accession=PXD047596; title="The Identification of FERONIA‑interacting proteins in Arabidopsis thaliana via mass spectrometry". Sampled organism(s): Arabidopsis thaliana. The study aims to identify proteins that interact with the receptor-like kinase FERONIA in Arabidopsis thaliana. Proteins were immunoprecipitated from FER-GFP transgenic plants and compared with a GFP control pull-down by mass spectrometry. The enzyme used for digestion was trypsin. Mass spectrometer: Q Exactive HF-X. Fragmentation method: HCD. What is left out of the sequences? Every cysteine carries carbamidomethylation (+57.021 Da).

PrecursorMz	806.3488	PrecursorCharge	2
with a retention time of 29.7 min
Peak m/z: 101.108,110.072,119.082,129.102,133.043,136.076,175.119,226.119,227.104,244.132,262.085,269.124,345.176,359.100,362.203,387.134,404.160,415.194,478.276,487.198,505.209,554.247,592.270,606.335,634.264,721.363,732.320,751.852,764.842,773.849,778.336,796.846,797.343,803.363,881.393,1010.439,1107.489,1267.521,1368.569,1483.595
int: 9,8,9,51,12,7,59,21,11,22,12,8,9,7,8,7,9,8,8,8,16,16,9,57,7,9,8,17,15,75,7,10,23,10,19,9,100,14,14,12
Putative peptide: KDTCPECDGAGFVR - 0.99
Modifications: only the fixed ones
Calculated mass: 1610.6817 Da
Precursor mass error: +0.8 ppm
Backbone bonds with an ion: 10 of 13
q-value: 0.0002
Ions assigned:
* 175.119 = y1
* 478.276 = y4
* 606.335 = y6
* 721.363 = y7
* 881.393 = y8
* 1010.439 = y9
* 1107.489 = y10
* 554.247 = y10 2+
* 1267.521 = y11
* 634.264 = y11 2+
* 1368.569 = y12
* 1483.595 = y13
* 244.132 = b2
* 345.176 = b3
* 505.209 = b4
* 226.119 = b2-H2O
* 227.104 = b2-NH3
* 487.198 = b4-H2O
* 101.108 = a1
* 797.343 = p-H2O 2+
* 262.085 = TC internal
* 387.134 = CPE internal
* 133.043 = Imm-C(cam)